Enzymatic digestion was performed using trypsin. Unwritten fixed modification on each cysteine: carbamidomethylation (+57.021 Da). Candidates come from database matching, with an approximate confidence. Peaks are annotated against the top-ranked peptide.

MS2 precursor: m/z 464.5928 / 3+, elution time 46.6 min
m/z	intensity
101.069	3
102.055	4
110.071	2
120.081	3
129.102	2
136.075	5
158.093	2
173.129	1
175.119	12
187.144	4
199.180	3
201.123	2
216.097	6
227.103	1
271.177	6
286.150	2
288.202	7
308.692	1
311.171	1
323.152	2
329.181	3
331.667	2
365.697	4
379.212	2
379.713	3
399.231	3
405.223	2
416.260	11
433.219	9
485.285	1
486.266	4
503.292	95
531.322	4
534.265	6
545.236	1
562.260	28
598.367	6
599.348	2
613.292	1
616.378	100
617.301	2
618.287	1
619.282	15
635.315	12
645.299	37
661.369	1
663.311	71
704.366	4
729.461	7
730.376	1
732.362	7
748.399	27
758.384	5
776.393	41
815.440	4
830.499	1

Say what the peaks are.
- y5, 616.378
- y4, 503.292
- b5, 663.311
- b6, 776.393
- b5-H2O, 645.299
- b4, 562.260
- a6, 748.399
- a5, 635.315
- y1, 175.119
- y3, 416.260
- b3, 433.219
- y6, 729.461
- y2, 288.202
- y5-H2O, 598.367
- int. SQ, 216.097
- y2-NH3, 271.177
- a4, 534.265
- b6-H2O, 758.384
- Imm-E, 102.055
- y4-NH3, 486.266
- y3-NH3, 399.231
- Imm-F, 120.081
- int. ISQ, 329.181
- Imm-Q, 101.069
- y5-NH3, 599.348
- b5-H2O 2+, 323.152
- int. IS, 201.123
- a3, 405.223
- y1-NH3, 158.093
- b2, 286.150
- y5 2+, 308.692
- int. ISQ-H2O, 311.171
- y7, 830.499
- int. IS-CO, 173.129
- y4-H2O, 485.285
- b4-NH3, 545.236

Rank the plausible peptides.
REFETIISQIR (confidence 0.99)

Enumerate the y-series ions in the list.
y1, y2, y3, y4, y5, y6 and y7.